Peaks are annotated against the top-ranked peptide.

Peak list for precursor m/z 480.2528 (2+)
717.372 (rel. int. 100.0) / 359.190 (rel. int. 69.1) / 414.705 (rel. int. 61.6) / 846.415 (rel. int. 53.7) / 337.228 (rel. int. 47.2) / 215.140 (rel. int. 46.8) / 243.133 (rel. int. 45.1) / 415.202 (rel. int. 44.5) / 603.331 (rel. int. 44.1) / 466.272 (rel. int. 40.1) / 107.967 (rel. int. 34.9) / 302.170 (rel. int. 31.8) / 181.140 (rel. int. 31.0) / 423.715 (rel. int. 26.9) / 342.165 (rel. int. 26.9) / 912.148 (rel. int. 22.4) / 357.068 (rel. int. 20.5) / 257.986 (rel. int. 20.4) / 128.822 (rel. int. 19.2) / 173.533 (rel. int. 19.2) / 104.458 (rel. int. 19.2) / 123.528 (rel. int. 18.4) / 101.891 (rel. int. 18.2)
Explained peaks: y1+ at 181.140, y3+ at 337.228, y4+ at 466.272, y5+ at 603.331, y5++ at 302.170, y6+ at 717.372, y6++ at 359.190, y7+ at 846.415, y7++ at 423.715, b2+ at 243.133, y7-H2O++ at 414.705, y7-NH3++ at 415.202, a2+ at 215.140
Proposed peptide: IENHEGVR(+6.02) (prob. 99%)
Modifications: a heavy SILAC label on R8 | Molecular formula: C33[13C]6H64N14O14 | Precursor error: -1.8 ppm | Intensity explained: 75% | Bond coverage: 6 of 7 | Protein: Pyruvate kinase PKM (PKM, P14618) | Protein positions: 271-278 | Measured neutral mass: 958.491 Da

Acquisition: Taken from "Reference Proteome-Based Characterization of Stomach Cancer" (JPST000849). This sample is of Homo sapiens origin. The sample was digested using trypsin. Which instrument and fragmentation? Q Exactive and HCD.